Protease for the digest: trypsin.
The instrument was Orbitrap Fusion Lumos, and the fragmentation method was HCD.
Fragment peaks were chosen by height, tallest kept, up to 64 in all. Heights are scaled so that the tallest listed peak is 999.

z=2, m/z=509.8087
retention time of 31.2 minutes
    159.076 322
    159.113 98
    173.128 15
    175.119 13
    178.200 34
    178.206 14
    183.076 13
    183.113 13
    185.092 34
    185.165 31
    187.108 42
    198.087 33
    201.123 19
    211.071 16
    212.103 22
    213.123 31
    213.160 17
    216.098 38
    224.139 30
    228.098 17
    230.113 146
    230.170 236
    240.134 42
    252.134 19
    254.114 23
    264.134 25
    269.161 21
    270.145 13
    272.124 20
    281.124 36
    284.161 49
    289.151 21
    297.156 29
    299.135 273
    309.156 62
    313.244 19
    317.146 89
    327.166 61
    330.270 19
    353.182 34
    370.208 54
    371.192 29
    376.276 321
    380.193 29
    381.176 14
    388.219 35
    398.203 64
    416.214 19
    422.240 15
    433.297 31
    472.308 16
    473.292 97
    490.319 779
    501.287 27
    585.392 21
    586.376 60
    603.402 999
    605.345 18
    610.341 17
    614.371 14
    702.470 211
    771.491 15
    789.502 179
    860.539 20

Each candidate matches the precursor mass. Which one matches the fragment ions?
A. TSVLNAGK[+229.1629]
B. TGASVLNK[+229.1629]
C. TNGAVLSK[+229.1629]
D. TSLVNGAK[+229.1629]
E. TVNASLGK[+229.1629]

Answer: B

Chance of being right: 99%
Explained peaks:
376.276  y1
490.319  y2
603.402  y3
702.470  y4
789.502  y5
860.539  y6
159.076  b2
230.113  b3
317.146  b4
416.214  b5
472.308  y2-18
473.292  y2-17
585.392  y3-18
586.376  y3-17
771.491  y5-18
212.103  b3-18
299.135  b4-18
398.203  b5-18
289.151  a4
388.219  a5
159.113  internal SV-28
185.165  internal VL-28
187.108  internal SV
198.087  internal GAS-18
213.160  internal VL
216.098  internal GAS
230.170  intact tag